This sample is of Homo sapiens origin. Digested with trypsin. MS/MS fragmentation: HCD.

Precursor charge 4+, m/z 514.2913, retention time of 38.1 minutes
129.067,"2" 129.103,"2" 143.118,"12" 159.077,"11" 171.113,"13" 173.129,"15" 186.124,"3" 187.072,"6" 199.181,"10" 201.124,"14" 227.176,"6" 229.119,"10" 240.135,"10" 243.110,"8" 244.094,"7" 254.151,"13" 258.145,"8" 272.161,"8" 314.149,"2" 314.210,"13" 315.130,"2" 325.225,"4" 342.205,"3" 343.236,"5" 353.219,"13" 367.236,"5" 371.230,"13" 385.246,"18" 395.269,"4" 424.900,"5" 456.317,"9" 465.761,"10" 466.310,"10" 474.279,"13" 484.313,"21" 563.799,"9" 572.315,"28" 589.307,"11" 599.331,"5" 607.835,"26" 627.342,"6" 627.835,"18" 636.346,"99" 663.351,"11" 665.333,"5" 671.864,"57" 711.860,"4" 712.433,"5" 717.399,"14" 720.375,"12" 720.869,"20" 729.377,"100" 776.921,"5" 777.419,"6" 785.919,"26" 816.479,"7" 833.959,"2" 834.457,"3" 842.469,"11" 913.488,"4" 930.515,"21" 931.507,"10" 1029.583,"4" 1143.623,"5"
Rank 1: VASLLIDAGANVNVKDRNGK
Confidence: confident
Also possible: none close
Modifications: none | Theoretical neutral mass: 2053.1280 Da | Precursor mass error: +3.9 ppm | Intensity explained: 92% | Backbone bonds with an ion: 14 of 19 | Protein match: Fibronectin type 3 and ankyrin repeat domains protein 1 (FANK1, Q8TC84) | Location: 260-279
Fragment assignments:
729.377  y14++
636.346  y12++
671.864  y13++
572.315  y10++
607.835  y11++
785.919  y15++
484.313  b5+
930.515  y8+
720.869  y14-NH3++
385.246  internal-ASLL
627.835  y12-NH3++
173.129  internal-SL-CO
717.399  y6+
201.124  internal-SL
171.113  b2+
314.210  internal-SLL
371.230  b4+
474.279  y4+
254.151  internal-ASL-H2O
353.219  b4-H2O+
143.118  a2+
720.375  y14-H2O++
159.077  internal-AS
663.351  y13-NH3++
842.469  y16++
589.307  y5+
240.135  b3-H2O+
199.181  internal-LL-CO
229.119  internal-ID
465.761  y8++
563.799  y10-NH3++
456.317  a5+
258.145  b3+
272.161  internal-ASL
243.110  internal-GAN
244.094  internal-DAG
187.072  internal-DA
777.419  y15-H2O++ 13C
627.342  y12-H2O++
227.176  internal-LL
712.433  b7+
776.921  y15-H2O++
343.236  a4+
1143.623  y10+
913.488  y8-NH3+
1029.583  y9+
186.124  y2-H2O+
342.205  internal-LID
129.103  y1-H2O+
129.067  internal-AG
315.130  internal-DAGA
314.149  internal-AGAN